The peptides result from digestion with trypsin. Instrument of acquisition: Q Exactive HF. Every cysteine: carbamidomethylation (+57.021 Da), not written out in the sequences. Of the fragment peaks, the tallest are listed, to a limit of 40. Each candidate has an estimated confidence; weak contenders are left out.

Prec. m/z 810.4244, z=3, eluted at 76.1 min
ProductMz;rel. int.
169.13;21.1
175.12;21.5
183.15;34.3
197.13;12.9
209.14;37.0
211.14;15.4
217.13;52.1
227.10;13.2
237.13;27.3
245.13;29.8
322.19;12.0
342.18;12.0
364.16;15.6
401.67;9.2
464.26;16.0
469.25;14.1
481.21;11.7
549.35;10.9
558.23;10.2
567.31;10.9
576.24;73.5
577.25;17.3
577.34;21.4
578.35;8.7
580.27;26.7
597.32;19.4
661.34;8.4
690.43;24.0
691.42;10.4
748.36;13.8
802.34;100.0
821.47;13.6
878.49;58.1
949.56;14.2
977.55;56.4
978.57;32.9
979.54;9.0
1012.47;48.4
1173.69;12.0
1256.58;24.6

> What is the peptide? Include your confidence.
AVVHGILMGVPVPFPIPEPDGCK
Estimated probability: 0.90

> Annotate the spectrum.
169.13 = int. VP-CO, 183.15 = int. PI-CO, 197.13 = int. VP, 209.14 = int. VH-CO, 211.14 = int. PI, 227.10 = int. PE, 237.13 = int. VH, 245.13 = int. LM, 342.18 = int. PFP, 364.16 = y3, 401.67 = y7++, 464.26 = b5, 549.35 = a6, 558.23 = y5-H2O, 576.24 = y5, 577.34 = b6, 580.27 = y10++, 690.43 = b7, 802.34 = y7, 821.47 = b8, 878.49 = b9, 949.56 = a10, 977.55 = b10, 1012.47 = y9, 1173.69 = b12, 1256.58 = y11

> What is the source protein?
NPC intracellular cholesterol transporter 2 (NPC2, P61916), residues 72 to 94.

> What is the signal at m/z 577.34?
The peak at m/z 577.34 comes from b6, that is, the first 6 residues (AVVHGI), charge 1+.